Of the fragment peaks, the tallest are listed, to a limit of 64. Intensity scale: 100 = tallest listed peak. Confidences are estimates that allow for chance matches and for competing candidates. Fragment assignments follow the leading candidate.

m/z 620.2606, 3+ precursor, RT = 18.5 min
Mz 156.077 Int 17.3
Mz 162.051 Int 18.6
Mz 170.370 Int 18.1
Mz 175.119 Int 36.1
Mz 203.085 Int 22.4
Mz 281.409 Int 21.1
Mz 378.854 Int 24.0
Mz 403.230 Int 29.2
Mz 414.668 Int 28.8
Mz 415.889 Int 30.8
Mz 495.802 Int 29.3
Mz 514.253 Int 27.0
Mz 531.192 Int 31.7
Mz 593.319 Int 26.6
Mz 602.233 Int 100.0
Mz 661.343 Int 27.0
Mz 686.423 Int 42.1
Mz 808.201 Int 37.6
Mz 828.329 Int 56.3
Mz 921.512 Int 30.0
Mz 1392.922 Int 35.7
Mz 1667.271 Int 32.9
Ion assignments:
602.23: y6
828.33: y8
531.19: y5
414.67: y8^2
203.09: b2
156.08: y1
Candidates:
  AMAQEKDEQPEAGGC(+57.02)TH | fairly confident
Theoretical neutral mass: 1857.7622 Da
Precursor error: -1.2 ppm
Bond coverage: 5 of 16
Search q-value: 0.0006
Taxon: Salmo salar
Observed mass: 1857.760 Da
Termini: one end was not made by the enzyme
Residues whose order the peaks leave open: A1-M2, A3-Q9, P10-E11, G13-T16

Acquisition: The sample was taken from Salmo salar. Sample conditions: material: blood plasma. Proteins were digested with trypsin. Instrument: Q Exactive.